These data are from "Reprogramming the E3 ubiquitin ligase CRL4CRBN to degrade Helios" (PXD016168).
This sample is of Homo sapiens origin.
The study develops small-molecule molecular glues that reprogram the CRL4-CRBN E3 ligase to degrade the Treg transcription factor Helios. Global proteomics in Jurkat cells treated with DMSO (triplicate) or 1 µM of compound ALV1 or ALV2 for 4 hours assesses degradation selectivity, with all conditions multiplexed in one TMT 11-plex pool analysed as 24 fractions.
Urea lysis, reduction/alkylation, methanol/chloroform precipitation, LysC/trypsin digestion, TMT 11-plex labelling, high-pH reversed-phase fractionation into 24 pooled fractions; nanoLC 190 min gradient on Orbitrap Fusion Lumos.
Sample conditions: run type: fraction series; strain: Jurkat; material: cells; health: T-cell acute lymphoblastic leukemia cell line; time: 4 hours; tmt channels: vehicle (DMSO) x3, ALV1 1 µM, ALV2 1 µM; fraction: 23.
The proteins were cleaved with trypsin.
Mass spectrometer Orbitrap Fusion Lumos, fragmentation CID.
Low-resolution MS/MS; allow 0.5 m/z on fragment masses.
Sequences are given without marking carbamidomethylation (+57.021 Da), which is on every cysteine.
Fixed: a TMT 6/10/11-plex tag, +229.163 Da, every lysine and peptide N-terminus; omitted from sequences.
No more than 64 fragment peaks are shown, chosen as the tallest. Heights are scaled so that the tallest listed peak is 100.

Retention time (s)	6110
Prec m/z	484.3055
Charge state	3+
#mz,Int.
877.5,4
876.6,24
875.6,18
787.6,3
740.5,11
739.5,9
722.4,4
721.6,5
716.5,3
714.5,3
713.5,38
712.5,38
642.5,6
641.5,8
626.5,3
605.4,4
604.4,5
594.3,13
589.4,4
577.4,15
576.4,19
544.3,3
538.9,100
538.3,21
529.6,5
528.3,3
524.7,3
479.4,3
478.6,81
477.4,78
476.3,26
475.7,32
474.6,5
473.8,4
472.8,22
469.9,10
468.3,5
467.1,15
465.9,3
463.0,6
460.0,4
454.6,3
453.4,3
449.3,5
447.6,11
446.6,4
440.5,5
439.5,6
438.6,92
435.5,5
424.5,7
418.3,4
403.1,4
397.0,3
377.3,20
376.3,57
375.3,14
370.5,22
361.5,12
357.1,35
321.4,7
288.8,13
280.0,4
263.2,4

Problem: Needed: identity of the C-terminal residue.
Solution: Residue: lysine (K).

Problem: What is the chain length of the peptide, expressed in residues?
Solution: The peptide has 9 residues.

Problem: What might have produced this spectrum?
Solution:
- IANLAYVTK, probability 99%

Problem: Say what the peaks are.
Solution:
- b6++, 438.6
- prec-H2O+++, 478.6
- y2, 477.4
- y1, 376.3
- b5, 712.5
- b5++, 357.1
- y4++, 370.5
- b8++, 538.3
- y1 M+1, 377.3
- y3, 576.4
- b6, 875.6
- y3++, 288.8
- y4, 739.5
- b4, 641.5
- b3, 528.3

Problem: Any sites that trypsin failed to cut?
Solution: Count: 0.

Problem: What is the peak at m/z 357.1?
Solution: Peak at m/z 357.1, assigned b5++: the first 5 residues (IANLA), charge 2+.

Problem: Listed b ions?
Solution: b3, b4, b5, b6 and b8.

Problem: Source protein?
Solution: Helicase MOV-10 (MOV10, Q9HCE1), residues 63 to 71.